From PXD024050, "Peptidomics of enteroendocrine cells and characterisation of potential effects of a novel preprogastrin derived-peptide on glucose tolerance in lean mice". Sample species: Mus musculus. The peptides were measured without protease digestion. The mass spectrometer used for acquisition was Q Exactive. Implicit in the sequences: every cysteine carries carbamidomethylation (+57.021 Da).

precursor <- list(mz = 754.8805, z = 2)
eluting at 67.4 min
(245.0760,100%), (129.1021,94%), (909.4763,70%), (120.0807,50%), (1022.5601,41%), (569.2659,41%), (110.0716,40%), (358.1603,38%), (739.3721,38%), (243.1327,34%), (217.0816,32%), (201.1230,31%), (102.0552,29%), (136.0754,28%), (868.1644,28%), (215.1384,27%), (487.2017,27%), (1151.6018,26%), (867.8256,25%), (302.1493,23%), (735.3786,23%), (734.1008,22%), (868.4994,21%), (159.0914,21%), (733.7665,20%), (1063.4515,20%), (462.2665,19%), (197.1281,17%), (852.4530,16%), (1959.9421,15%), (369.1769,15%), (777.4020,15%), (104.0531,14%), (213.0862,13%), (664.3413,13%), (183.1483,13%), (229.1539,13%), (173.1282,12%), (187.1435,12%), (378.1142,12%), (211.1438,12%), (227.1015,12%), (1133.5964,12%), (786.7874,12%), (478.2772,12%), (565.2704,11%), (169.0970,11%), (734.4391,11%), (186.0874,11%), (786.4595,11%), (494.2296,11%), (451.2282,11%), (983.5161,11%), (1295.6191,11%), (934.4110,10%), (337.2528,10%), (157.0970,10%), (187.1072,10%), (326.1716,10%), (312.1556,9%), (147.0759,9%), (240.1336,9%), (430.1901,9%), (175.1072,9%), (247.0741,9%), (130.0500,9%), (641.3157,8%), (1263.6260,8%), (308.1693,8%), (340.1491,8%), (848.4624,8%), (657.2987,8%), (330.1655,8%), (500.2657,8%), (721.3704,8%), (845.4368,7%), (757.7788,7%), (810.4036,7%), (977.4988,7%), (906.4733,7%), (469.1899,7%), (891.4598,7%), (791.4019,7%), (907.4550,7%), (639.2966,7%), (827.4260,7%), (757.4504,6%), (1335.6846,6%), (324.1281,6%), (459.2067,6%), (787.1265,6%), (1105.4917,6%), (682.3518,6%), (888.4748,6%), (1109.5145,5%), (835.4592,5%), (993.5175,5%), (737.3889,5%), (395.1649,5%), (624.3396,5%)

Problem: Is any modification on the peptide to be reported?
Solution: The answer is no.

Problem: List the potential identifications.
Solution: DEIELGLGIHGEAGV 0.99

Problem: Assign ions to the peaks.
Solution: 102.0552: Imm-E, 110.0716: Imm-H, 157.0970: y2-18, 175.1072: y2, 217.0816: a2, 245.0760: b2, 308.1693: int(GIH), 324.1281: int(HGE), 330.1655: a3, 340.1491: b3-18, 358.1603: b3, 395.1649: int(HGEA), 459.2067: a4, 469.1899: b4-18, 487.2017: b4, 569.2659: y6, 639.2966: b6-18, 664.3413: y7-18, 682.3518: y7, 739.3721: y8, 852.4530: y9, 891.4598: y10-18, 909.4763: y10, 1022.5601: y11, 1133.5964: y12-18, 1151.6018: y12, 1263.6260: b12

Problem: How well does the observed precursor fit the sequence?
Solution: Error -3.6 ppm vs. calculated m/z 754.8832.

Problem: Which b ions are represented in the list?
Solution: b2, b3, b4 and b12.

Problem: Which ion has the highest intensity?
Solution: What appears at m/z 245.0760 is b2, namely the first 2 residues (DE), charge 1+.

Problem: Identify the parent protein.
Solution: Triokinase/FMN cyclase (Tkfc, Q8VC30), residues 212 to 226.